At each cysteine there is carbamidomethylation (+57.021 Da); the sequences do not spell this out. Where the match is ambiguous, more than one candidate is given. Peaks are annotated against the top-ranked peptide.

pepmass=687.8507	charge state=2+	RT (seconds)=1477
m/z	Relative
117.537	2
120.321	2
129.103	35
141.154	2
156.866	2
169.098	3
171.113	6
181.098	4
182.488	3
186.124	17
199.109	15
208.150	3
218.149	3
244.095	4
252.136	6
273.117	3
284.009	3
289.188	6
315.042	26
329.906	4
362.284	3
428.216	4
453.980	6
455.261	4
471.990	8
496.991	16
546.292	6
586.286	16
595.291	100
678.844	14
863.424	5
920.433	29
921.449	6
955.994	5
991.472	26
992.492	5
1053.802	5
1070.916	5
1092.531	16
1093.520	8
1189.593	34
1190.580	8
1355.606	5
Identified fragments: {"y2 +AK": 218.149, "y3 +A": 289.188, "y6 +AGE": 546.292, "y9 +TTD": 863.424, "y10 +G": 920.433, "y11 +A": 991.472, "y12 +T": 1092.531, "y13 +P": 1189.593, "y13^2+": 595.291, "b2 +GK": 186.124, "b5 +PTA": 455.261, "y1-H2O": 129.103, "y13-H2O^2+": 586.286, "b2-NH3": 169.098, "prec-H2O^2+": 678.844, "internal PT-CO": 171.113, "internal PT-H2O": 181.098, "internal PT": 199.109, "internal DAG": 244.095, "internal PTAGT": 428.216}
Best match: GKPTAGTTDAGEAAK
Probability correct: 99%
Molecular formula: C56H95N17O23; Mass error: +5.9 ppm; Organism: Homo sapiens; Neutral mass: 1373.687 Da; Order not fixed by the main ion series: G1-K2, T7-D9, A10-E12, A14-K15

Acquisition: The analysed material came from Homo sapiens. Ion dissociation was performed by HCD.